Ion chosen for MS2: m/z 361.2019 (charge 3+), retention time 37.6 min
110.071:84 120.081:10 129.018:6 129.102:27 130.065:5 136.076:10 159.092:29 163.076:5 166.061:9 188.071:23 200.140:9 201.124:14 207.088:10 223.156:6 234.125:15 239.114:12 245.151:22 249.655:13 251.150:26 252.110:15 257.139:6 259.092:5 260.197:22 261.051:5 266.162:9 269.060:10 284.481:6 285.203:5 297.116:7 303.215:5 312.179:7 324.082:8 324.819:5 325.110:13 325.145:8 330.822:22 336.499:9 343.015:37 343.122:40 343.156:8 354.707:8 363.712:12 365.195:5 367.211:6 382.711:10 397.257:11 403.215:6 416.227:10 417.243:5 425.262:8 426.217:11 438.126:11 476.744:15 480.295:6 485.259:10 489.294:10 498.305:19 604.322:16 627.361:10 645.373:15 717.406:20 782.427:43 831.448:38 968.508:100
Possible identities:
1) LHNLDRKW (confidence 0.99)
PTMs: none; Molecular formula: C49H76N16O12; Calculated mass: 1080.5829 Da; Backbone bonds with an ion: 5 of 7; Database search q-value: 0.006; Taxon: Homo sapiens; Order not shown by the fragments: R6-W8
Interpreted peaks: 489.29 y3 +RKW; 245.15 y3^2; 604.32 y4 +D; 717.41 y5 +L; 831.45 y6 +N; 416.23 y6^2; 968.51 y7 +H; 251.15 b2 +LH; 365.20 b3 +N; 223.16 a2; 110.07 imm. H; 159.09 imm. W

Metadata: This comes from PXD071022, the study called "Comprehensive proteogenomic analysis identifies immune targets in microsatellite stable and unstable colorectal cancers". The sample was taken from Homo sapiens. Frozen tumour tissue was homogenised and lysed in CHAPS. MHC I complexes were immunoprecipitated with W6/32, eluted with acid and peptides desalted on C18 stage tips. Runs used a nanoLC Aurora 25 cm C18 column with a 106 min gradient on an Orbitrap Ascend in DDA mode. Recorded for this sample: material: primary tumor tissue (colon); clinical group: colorectal adenocarcinoma; extract: HLA class I peptides (W6/32 immunoprecipitation). A protease was not used on the sample before the peptides were measured. These spectra were measured on Orbitrap Ascend.